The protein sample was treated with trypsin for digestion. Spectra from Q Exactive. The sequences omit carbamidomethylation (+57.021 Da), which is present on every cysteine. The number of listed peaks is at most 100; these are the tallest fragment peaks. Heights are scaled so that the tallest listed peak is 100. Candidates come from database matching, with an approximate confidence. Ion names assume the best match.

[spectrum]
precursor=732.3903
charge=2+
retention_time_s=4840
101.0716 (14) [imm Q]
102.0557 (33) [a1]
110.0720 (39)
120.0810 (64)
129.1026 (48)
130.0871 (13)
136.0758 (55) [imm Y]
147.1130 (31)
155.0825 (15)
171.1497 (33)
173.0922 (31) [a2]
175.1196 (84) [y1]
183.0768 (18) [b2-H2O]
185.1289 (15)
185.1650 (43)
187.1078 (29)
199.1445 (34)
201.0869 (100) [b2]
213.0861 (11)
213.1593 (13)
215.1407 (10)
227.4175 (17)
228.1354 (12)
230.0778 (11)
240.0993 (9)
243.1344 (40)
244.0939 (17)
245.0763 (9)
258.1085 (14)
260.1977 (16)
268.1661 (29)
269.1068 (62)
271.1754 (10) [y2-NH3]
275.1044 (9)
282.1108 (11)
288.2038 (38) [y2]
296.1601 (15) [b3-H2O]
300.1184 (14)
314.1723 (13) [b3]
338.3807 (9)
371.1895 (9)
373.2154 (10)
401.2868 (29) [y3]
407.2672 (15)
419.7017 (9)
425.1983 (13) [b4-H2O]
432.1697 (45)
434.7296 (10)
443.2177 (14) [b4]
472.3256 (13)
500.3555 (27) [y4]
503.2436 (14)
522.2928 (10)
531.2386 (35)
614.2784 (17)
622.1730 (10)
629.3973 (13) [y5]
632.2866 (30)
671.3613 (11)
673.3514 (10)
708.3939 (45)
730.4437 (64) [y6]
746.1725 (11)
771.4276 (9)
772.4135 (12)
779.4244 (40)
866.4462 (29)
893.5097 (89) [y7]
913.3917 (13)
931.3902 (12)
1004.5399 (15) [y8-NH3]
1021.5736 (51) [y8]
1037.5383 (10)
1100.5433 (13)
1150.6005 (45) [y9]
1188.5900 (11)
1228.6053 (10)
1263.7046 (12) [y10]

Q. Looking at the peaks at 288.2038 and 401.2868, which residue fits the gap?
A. The gap comes to 113.0830. The residue that fits is leucine or isoleucine (L/I), residue mass 113.0841.

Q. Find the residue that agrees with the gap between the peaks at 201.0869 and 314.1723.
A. The gap is 113.0854, which matches leucine or isoleucine (L/I), residue mass 113.0841.

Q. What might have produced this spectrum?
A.
- EALEQYTEVIIR | 99%
Likely interfering peptide: MHYVTPDSLNEQASVDFLK (3+, m/z 732.02): y1 147.1130, y2 260.1977, b2 269.1068, y3 407.2672, b3 432.1697, y4 522.2928, b4 531.2386, b5 632.2866, y6 708.3939